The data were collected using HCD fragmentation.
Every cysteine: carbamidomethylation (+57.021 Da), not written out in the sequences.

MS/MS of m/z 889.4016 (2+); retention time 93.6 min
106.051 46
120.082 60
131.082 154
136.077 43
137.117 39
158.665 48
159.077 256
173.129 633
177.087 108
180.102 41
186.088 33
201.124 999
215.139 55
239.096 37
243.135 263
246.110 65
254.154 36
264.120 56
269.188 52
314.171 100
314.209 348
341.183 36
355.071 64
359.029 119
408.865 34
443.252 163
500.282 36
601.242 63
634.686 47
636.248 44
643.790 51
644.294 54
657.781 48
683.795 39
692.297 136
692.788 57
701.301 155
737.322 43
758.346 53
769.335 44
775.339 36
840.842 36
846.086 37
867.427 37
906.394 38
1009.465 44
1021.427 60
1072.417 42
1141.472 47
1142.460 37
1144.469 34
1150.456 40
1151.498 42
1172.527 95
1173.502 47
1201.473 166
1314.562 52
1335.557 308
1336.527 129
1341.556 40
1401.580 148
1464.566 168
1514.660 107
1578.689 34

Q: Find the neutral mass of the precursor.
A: It comes to 1776.789 Da, via (m/z − 1.00728) × 2.

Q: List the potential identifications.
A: SLLEGQEDHYNN(deam)LSAS
ID confidence: 0.95

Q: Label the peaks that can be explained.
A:
106.051: y1
136.077: immonium Y
159.077: y2-H2O
173.129: a2
177.087: y2
186.088: int(GQ)
201.124: b2
215.139: int(LE-CO)
243.135: int(LE)
246.110: y3-H2O
264.120: y3
314.209: b3
443.252: b4
643.790: b11(2+)
644.294: b11(2+) iso1
692.297: b12-H2O(2+)
692.788: b12-NH3(2+)
701.301: b12(2+)
769.335: y7
906.394: y8
1009.465: b9
1021.427: y9
1150.456: y10
1172.527: b10
1335.557: y12
1401.580: b12
1514.660: b13

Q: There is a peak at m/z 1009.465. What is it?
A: mz=1009.465; ion=b9; description=the first 9 residues (SLLEGQEDH), charge 1+